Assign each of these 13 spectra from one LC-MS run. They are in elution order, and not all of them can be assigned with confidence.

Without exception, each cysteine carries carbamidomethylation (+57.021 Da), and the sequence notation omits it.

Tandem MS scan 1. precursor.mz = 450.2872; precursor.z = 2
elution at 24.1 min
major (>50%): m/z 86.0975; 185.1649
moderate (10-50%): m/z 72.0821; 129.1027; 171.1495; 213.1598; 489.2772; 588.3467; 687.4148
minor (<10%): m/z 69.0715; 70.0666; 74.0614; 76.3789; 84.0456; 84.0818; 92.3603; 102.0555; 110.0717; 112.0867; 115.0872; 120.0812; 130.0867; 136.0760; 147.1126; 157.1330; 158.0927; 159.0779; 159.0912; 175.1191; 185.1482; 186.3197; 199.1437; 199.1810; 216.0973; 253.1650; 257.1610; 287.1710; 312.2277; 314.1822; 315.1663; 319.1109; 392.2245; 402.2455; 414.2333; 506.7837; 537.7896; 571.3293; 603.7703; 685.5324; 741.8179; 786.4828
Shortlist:
- IVVVSAGVR | 0.99
Ion assignments: y1 at 175.1191, y4 at 402.2455, y5 at 489.2772, y6 at 588.3467, y7 at 687.4148, y8 at 786.4828, b2 at 213.1598, b3 at 312.2277, y1-NH3 at 158.0927, y2-NH3 at 257.1610, y3-NH3 at 314.1822, a2 at 185.1649, internal SA at 159.0779, internal VV-CO at 171.1495, internal VV at 199.1437, internal SAG at 216.0973, internal VSAG at 315.1663, immonium V at 72.0821, immonium L/I at 86.0975, immonium R-NH3 at 112.0867

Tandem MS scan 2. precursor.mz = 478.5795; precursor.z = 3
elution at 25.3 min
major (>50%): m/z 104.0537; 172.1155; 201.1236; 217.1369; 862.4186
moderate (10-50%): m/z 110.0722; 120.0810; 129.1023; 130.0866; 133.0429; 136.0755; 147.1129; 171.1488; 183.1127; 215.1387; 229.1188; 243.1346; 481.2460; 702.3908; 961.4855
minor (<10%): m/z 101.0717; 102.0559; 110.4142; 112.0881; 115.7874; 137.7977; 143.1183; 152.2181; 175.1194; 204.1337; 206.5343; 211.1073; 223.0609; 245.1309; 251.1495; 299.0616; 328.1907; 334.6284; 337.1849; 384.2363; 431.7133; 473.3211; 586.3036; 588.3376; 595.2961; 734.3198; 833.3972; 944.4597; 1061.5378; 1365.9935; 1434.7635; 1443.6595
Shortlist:
- MIEVVCNDRLGK | 0.99
Ion assignments: y1 at 147.1129, y2 at 204.1337, y4 at 473.3211, y5 at 588.3376, y6 at 702.3908, y7 at 862.4186, y7++ at 431.7133, y8 at 961.4855, y8++ at 481.2460, y10++ at 595.2961, b2 at 245.1309, y1-H2O at 129.1023, y1-NH3 at 130.0866, y8-NH3 at 944.4597, y10-H2O++ at 586.3036, a2 at 217.1369, internal EV-CO at 201.1236, internal EV-H2O at 211.1073, internal IE-CO at 215.1387, internal EV at 229.1188, internal IE at 243.1346, immonium E at 102.0559, immonium M at 104.0537, immonium R-NH3 at 112.0881, immonium C(cam) at 133.0429

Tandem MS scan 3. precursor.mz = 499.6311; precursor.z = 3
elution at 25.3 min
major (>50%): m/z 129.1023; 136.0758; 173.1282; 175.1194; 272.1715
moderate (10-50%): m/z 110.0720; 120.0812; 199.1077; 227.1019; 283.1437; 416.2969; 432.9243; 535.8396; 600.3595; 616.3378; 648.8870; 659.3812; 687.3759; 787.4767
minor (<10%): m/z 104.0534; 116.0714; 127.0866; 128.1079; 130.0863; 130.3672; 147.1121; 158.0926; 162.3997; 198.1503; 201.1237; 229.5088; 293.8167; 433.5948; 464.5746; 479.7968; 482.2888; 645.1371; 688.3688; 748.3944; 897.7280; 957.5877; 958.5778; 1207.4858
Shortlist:
- SLPELGLKQDKIR | 0.99
Ion assignments: y1 at 175.1194, y3 at 416.2969, y5 at 659.3812, y6 at 787.4767, y8 at 957.5877, y9++ at 535.8396, y10++ at 600.3595, y11++ at 648.8870, y11+++ at 432.9243, b2 at 201.1237, y1-NH3 at 158.0926, a2 at 173.1282

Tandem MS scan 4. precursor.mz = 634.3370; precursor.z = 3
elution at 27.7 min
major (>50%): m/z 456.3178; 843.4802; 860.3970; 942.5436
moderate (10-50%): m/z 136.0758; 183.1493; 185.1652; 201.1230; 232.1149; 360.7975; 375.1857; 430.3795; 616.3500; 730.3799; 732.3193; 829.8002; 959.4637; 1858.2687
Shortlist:
- KMQTDQQVVINCPIVK | 0.90
Ion assignments: y4 at 456.3178, y5 at 616.3500, y7 at 843.4802, y8 at 942.5436, b7 at 860.3970, b8 at 959.4637

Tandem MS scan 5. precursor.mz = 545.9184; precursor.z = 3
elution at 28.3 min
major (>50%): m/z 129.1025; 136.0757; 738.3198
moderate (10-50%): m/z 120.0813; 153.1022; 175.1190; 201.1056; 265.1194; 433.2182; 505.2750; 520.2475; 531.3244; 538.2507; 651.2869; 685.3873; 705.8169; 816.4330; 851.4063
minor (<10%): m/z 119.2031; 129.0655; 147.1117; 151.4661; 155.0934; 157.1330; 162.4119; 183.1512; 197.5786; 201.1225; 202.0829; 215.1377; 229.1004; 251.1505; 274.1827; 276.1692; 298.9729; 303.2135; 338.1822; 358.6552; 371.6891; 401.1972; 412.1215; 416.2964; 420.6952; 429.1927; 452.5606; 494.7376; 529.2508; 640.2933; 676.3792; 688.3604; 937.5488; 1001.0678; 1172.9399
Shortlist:
- GAPMGFSHLSMSGGGSR | 0.99
Ion assignments: y1 at 175.1190, y5 at 433.2182, y6 at 520.2475, y7 at 651.2869, y8 at 738.3198, y9 at 851.4063, y10++ at 494.7376, y11++ at 538.2507, y13++ at 640.2933, y14++ at 705.8169, b2 at 129.0655, y11-H2O++ at 529.2508, internal PM-CO at 201.1056, internal LS at 201.1225, internal SGG at 202.0829, internal PM at 229.1004, internal HL at 251.1505, internal SHL at 338.1822, immonium F at 120.0813

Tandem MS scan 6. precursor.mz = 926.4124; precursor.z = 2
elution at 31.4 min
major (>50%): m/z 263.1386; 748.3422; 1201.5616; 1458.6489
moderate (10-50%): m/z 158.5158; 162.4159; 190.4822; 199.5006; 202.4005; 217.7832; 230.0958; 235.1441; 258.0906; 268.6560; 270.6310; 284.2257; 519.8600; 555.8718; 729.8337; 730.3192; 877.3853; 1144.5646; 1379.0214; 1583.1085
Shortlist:
- VYMPCGPAVEPTCNTR | 0.90
Ion assignments: y6 at 748.3422, y7 at 877.3853, y13 at 1458.6489, y13++ at 729.8337, b2 at 263.1386, a2 at 235.1441, internal PC-CO at 230.0958, internal PC at 258.0906

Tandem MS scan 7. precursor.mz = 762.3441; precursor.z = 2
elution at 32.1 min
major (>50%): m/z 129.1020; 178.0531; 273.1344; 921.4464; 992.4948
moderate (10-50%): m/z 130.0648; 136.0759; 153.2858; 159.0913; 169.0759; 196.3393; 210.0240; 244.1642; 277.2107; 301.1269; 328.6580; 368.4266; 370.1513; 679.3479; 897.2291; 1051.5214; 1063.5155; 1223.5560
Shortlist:
- NWCAAGNAFSQAAR | 0.90
Ion assignments: y6 at 679.3479, y9 at 921.4464, y10 at 992.4948, y11 at 1063.5155, y12 at 1223.5560, b2 at 301.1269, a2 at 273.1344, immonium W at 159.0913

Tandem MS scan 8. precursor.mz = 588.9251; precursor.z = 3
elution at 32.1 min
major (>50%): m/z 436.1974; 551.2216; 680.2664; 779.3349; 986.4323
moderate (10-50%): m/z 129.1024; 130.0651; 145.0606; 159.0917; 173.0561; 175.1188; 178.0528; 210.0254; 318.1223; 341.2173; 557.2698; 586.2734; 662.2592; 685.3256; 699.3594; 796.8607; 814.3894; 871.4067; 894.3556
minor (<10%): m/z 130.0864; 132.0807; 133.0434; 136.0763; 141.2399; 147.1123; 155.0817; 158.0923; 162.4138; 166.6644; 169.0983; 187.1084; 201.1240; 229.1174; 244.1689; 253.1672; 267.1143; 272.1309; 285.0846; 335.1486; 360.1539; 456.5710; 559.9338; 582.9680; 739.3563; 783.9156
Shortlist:
- DGDLRQWDVEDTCR | 0.99
Ion assignments: y1 at 175.1188, y2 at 335.1486, y3 at 436.1974, y4 at 551.2216, y5 at 680.2664, y6 at 779.3349, y7 at 894.3556, y12++ at 796.8607, b2 at 173.0561, b5 at 557.2698, b6 at 685.3256, b7 at 871.4067, b8 at 986.4323, y1-NH3 at 158.0923, y2-NH3 at 318.1223, y4-H2O++ at 267.1143, y5-H2O at 662.2592, a2 at 145.0606, internal DL-CO at 201.1240, internal DL at 229.1174, internal RQWD at 586.2734, immonium C(cam) at 133.0434, immonium W at 159.0917

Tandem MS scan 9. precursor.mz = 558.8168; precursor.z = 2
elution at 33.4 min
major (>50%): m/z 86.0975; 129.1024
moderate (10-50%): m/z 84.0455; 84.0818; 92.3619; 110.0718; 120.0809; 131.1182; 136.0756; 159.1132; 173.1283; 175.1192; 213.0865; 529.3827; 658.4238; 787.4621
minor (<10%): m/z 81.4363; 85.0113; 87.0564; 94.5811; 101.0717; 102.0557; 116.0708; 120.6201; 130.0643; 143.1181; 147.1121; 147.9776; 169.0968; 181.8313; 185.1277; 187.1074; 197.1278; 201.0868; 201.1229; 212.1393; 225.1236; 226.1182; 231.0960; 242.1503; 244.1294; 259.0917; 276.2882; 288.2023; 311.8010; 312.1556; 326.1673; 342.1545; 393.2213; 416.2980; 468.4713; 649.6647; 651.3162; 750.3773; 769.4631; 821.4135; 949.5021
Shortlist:
- (+42.01)-TSVEELKLR | 0.99
Ion assignments: y1 at 175.1192, y2 at 288.2023, y3 at 416.2980, y4 at 529.3827, y5 at 658.4238, y6 at 787.4621, b2 at 231.0960, y6-H2O at 769.4631, b2-H2O at 213.0865, b3-H2O at 312.1556, a1 at 116.0708, immonium E-H2O at 84.0455, immonium K-NH3 at 84.0818, immonium L/I at 86.0975, immonium E at 102.0557

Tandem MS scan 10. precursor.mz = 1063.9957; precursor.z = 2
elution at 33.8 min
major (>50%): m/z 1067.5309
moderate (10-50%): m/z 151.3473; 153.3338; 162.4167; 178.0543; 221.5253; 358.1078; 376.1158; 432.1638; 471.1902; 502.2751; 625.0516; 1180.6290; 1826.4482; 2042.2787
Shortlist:
- (+42.01)-MDSLQNSELHQSNVAQAGR | 0.60
Ion assignments: y5 at 502.2751, y10 at 1067.5309, y11 at 1180.6290, b3 at 376.1158, b3-H2O at 358.1078, b4-H2O at 471.1902

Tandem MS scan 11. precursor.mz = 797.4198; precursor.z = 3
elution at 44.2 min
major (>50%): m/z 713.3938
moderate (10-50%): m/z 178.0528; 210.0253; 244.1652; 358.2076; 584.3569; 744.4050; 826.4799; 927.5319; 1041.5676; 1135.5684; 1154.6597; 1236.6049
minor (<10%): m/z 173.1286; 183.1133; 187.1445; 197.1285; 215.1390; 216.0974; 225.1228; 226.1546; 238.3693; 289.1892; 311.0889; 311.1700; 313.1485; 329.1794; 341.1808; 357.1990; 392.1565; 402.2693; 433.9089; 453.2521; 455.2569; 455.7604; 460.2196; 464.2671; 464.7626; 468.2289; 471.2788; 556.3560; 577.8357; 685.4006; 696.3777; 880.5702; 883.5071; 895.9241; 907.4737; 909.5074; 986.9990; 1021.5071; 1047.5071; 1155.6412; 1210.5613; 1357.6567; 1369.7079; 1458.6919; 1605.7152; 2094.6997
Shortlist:
- RNVTIEITNLTNNYCLINPK | 0.99
Ion assignments: y2 at 244.1652, y3 at 358.2076, y6 at 744.4050, y7 at 907.4737, y8 at 1021.5071, y9 at 1135.5684, y10 at 1236.6049, b5 at 584.3569, b6 at 713.3938, b6++ at 357.1990, b7 at 826.4799, b8 at 927.5319, b8++ at 464.2671, b9 at 1041.5676, b10 at 1154.6597, b10++ at 577.8357, y2-H2O at 226.1546, y3-NH3 at 341.1808, b4-H2O at 453.2521, b6-NH3 at 696.3777, b8-H2O at 909.5074, b8-H2O++ at 455.2569, b8-NH3++ at 455.7604, a5 at 556.3560, a6 at 685.4006, internal TI-CO at 187.1445, internal TI-H2O at 197.1285, internal TI at 215.1390, internal TN at 216.0974, internal ITN-H2O at 311.1700, internal ITN at 329.1794, internal NNY at 392.1565

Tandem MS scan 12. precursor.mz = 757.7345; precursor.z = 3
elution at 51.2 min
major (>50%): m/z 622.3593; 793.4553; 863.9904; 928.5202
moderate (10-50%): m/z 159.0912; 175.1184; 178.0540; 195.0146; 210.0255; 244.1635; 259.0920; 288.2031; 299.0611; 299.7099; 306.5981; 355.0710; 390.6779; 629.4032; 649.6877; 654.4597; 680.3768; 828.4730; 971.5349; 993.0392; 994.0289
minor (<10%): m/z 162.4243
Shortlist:
- GAGTEEAALIDILASRTNAEIR | 0.90
Ion assignments: y1 at 175.1184, y2 at 288.2031, y11++ at 622.3593, y15++ at 828.4730, y16++ at 863.9904, y17++ at 928.5202, y18++ at 993.0392, internal EE at 259.0920

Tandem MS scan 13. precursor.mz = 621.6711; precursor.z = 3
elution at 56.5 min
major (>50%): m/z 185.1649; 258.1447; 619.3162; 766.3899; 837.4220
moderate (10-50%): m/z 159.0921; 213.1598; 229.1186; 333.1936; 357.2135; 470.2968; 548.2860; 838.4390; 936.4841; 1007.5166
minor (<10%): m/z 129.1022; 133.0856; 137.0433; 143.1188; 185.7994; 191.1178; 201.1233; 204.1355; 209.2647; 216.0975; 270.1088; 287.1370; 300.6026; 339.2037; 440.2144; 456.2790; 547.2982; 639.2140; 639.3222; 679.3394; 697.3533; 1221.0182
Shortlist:
- VISGLVEGTAVAFANTWK | 0.99
Ion assignments: y2 at 333.1936, y4 at 548.2860, y5 at 619.3162, y6 at 766.3899, y7 at 837.4220, y8 at 936.4841, y9 at 1007.5166, y13++ at 697.3533, b2 at 213.1598, b4 at 357.2135, b5 at 470.2968, y1-H2O at 129.1022, y12-NH3++ at 639.3222, b4-H2O at 339.2037, a2 at 185.1649, internal IS at 201.1233, internal NT at 216.0975, internal VE at 229.1186, internal ISG at 258.1447, internal ANT at 287.1370, immonium W at 159.0921

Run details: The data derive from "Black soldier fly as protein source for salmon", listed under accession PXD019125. This sample is of Salmo salar origin. Conditions of this sample: material: skin mucus; time: 7 weeks of feeding. Peptides were produced with trypsin as the protease. Tandem mass spectra were obtained on Q Exactive by means of HCD fragmentation.